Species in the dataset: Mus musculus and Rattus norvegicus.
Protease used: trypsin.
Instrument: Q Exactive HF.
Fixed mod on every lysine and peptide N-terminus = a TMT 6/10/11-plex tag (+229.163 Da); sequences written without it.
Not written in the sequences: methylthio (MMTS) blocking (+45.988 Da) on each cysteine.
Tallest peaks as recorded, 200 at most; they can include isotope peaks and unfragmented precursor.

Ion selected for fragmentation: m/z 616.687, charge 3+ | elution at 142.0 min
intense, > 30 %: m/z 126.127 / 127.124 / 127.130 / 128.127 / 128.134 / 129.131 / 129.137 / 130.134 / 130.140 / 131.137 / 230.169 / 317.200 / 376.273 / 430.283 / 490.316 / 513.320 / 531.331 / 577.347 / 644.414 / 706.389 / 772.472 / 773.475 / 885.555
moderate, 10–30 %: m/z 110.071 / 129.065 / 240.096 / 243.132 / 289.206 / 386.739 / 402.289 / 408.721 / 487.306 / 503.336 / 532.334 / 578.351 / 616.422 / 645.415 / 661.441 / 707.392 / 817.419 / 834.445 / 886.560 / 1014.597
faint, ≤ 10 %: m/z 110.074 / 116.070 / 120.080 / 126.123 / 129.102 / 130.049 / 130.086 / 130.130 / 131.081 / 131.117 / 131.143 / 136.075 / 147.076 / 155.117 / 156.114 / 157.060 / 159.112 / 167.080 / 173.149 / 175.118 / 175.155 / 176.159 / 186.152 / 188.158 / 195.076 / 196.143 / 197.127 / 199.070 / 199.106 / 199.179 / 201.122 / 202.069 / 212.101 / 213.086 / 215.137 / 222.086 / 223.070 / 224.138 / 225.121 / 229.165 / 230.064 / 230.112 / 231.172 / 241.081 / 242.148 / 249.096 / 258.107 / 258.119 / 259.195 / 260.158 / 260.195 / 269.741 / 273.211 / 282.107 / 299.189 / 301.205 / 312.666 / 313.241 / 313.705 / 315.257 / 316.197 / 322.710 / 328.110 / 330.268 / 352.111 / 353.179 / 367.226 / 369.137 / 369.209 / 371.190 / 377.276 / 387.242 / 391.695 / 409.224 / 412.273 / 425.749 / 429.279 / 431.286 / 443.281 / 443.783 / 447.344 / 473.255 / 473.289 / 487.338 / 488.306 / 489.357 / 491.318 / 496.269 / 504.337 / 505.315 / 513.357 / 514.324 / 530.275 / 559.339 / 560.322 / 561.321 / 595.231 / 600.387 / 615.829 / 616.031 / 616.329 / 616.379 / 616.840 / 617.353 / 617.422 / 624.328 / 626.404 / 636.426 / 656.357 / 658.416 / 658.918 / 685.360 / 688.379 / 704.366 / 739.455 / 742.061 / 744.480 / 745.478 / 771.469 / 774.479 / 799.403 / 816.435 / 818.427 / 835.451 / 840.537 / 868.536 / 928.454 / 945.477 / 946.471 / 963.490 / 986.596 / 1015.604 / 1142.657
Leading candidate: SLTLQLEQESNK
Assignment confidence: very strong
Other possibilities: n/a
Modifications: only the fixed ones; Chemical formula: C74[13C]8H140N18[15N]2O27; Calculated monoisotopic mass: 1847.0406 Da; Protein: Rho-associated protein kinase 1 (Rock1, Q63644); Order not shown by the fragments: none
Fragment matches: reporter ion at 126.123, reporter ion at 126.127, reporter ion at 127.124, reporter ion at 127.130, reporter ion at 128.127, reporter ion at 128.134, reporter ion at 129.131, reporter ion at 129.137, reporter ion at 130.130, reporter ion at 130.134, reporter ion at 130.140, reporter ion at 131.137, reporter ion at 131.143, internal LT-H2O at 197.127, internal LT at 215.137, internal LE-H2O at 225.121, internal EQ-CO at 230.112, cleaved tag at 230.169, cleaved tag isotope at 231.172, internal EQ-H2O at 240.096, internal LQ at 242.148, internal LE at 243.132, internal EQ at 258.107, a1+ at 289.206, b1+ at 317.200, internal QLE-H2O at 353.179, internal QLE at 371.190, y1+ at 376.273, y1+ isotope at 377.276, a2+ at 402.289, y5-H2O++ at 408.721, y5-H2O++ isotope at 409.224, b2-H2O+ at 412.273, b2+ at 430.283, b2+ isotope at 431.286, y2-NH3+ at 473.289, y2+ at 490.316, y2+ isotope at 491.318, a3+ at 503.336, a3+ isotope at 504.337, b3-H2O+ at 513.320, b3-H2O+ isotope at 514.324, y7-NH3++ at 530.275, b3+ at 531.331, b3+ isotope at 532.334, y3-H2O+ at 559.339, y3-NH3+ at 560.322, y3-NH3+ isotope at 561.321, y3+ at 577.347, y3+ isotope at 578.351, a4+ at 616.422, a4+ isotope at 617.422, b4-H2O+ at 626.404, b4+ at 644.414, b4+ isotope at 645.415, y4-H2O+ at 688.379, y4+ at 706.389, y4+ isotope at 707.392, a5+ at 744.480, a5+ isotope at 745.478, b5+ at 772.472, b5+ isotope at 773.475, b5+ 2nd isotope at 774.479, y5-H2O+ at 816.435, y5-NH3+ at 817.419, y5-NH3+ isotope at 818.427, y5+ at 834.445, y5+ isotope at 835.451, b6-NH3+ at 868.536, b6+ at 885.555, b6+ isotope at 886.560, y6-H2O+ at 945.477, y6+ at 963.490, a7+ at 986.596, b7+ at 1014.597, b7+ isotope at 1015.604, b8+ at 1142.657